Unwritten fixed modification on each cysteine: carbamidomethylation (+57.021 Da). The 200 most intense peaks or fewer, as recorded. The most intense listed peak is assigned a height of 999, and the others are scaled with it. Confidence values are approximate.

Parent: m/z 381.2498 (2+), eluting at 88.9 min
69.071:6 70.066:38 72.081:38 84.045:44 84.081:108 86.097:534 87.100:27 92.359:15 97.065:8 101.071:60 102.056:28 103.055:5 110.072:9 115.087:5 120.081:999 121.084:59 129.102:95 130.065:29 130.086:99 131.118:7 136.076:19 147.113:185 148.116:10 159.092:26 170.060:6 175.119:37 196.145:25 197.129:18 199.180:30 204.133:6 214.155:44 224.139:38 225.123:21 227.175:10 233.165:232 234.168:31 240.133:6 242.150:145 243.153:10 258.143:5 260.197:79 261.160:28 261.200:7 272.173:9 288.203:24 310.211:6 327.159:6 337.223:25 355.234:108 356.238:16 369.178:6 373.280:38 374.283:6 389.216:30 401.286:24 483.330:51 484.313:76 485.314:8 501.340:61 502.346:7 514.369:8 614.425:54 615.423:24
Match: FLGAIIK 55% / FGLAIIK 20% / something else 25%
Two adjacent residues could be the other way round.
Explained peaks, taking the likeliest candidate: 84.08 [immonium K-NH3]; 86.10 [immonium L/I]; 87.10 [immonium L/I iso1]; 120.08 [immonium F]; 121.08 [immonium F iso1]; 129.10 [y1-H2O]; 130.09 [y1-NH3]; 147.11 [y1]; 148.12 [y1 iso1]; 199.18 [int(II-CO)]; 227.18 [int(II)]; 233.17 [a2]; 234.17 [a2 iso1]; 242.15 [int(LGA)]; 243.15 [int(LGA) iso1]; 260.20 [y2]; 261.16 [b2]; 261.20 [y2 iso1]; 355.23 [int(LGAI)]; 356.24 [int(LGAI) iso1]; 373.28 [y3]; 374.28 [y3 iso1]; 389.22 [b4]; 484.31 [y5-NH3]; 485.31 [y5-NH3 iso1]; 501.34 [y5]; 502.35 [y5 iso1]; 614.43 [y6]; 615.42 [y6 iso1]

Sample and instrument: The sample is from Glycine max. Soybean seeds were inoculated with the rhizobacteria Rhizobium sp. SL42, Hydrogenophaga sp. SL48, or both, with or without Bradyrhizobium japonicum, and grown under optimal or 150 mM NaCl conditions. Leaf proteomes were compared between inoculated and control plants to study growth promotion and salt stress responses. The sample: material: leaf; setting: growth chamber, vermiculite; time: 28 days after planting. The proteins were cleaved with trypsin. The mass spectrometer used for acquisition was Q Exactive HF.